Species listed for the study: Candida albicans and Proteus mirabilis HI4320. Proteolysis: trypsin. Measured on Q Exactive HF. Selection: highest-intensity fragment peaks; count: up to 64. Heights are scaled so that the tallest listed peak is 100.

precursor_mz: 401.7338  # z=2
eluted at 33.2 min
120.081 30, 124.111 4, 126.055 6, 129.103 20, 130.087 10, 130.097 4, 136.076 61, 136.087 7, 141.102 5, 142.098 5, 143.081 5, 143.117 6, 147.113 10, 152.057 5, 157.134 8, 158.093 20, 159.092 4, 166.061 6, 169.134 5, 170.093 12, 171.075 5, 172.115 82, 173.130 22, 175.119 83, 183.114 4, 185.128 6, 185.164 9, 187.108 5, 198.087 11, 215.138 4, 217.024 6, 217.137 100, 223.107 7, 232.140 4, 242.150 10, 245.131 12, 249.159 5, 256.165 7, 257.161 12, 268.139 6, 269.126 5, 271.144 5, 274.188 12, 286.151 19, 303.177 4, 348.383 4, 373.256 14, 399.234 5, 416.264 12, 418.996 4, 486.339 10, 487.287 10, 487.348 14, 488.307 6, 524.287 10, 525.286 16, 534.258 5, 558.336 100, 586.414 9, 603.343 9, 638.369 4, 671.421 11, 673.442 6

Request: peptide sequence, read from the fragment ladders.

The precursor is at m/z 401.7338, its charge is 2+, and its neutral mass is 801.453 Da.

y ions, from the C-terminus, starting at water plus a proton (19.018):
y1 175.119: +156.101 = R
y2 303.177: +128.058 = Q
y3 416.264: +113.087 = L/I
y5 558.336: +142.072 = tentatively A + A
y6 671.421: +113.085 = L/I
Intact peptide (MH+) less the final y ion: 131.04 = M

Result: ML<142.072>LQR, incomplete where a mass is shown. Leu and Ile weigh the same, so both are written L.

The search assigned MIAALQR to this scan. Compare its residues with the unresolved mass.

142.072: AA, 142.074 by calculation
Total: 801.453 Da calculated, 801.453 Da from the precursor.

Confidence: 99%
Assignments: y1+ (175.119), y2+ (303.177), y3+ (416.264), y5+ (558.336), y6+ (671.421), b2+ (245.131), y1-NH3+ (158.093), y2-NH3+ (286.151), y3-NH3+ (399.234), a2+ (217.137), internal-IAA (256.165)